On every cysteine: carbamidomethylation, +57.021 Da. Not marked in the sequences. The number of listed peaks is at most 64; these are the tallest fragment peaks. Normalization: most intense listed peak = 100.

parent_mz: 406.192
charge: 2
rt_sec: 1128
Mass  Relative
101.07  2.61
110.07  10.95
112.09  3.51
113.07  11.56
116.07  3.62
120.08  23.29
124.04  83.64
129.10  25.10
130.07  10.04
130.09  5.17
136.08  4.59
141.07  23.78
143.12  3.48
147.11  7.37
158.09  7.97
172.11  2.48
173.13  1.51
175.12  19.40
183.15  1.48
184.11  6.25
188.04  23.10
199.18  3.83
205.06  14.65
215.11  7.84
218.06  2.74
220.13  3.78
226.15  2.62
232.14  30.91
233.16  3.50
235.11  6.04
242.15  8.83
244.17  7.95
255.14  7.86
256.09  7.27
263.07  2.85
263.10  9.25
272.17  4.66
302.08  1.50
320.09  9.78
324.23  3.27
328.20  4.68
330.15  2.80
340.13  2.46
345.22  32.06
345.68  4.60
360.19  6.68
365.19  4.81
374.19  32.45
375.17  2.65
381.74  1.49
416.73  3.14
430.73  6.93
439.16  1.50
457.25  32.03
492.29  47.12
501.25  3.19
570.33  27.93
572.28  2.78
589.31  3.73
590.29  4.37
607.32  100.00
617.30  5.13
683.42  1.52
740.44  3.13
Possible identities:
#1 GM[Oxidation]DFIGR (confidence 0.99)
Mods: oxidation on M2 | Elemental formula: C34H54N10O11S | Intensity explained: 52% | Bonds covered: 5 of 6 | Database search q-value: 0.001 | Protein: Pyruvate dehydrogenase phosphatase regulatory subunit, mitochondrial (PDPR, Q8NCN5) | Protein positions: 746-752 | Species: Homo sapiens | Observed mass: 810.369 Da | Order taken from the database: G1-M2
Marked peaks: 607.32 (y5), 492.29 (y4), 374.19 (prec-CH4SO^2), 345.22 (y3), 232.14 (y2), 141.07 (b2-CH4SO), 120.08 (imm(F)), 175.12 (y1), 205.06 (b2), 320.09 (b3), 263.10 (int. DF), 158.09 (y1-NH3), 215.11 (y2-NH3), 256.09 (b3-CH4SO), 235.11 (int. DF-CO), 328.20 (y3-NH3), 590.29 (y5-NH3), 589.31 (y5-H2O), 112.09 (imm(R-NH3)), 263.07 (int. M[Oxidation]D), 302.08 (b3-H2O)

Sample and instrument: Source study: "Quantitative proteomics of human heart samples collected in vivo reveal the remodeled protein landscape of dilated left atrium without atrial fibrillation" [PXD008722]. The origin of the sample is Homo sapiens. Proteolysis was carried out with trypsin. Instrument: Q Exactive; fragmentation: HCD.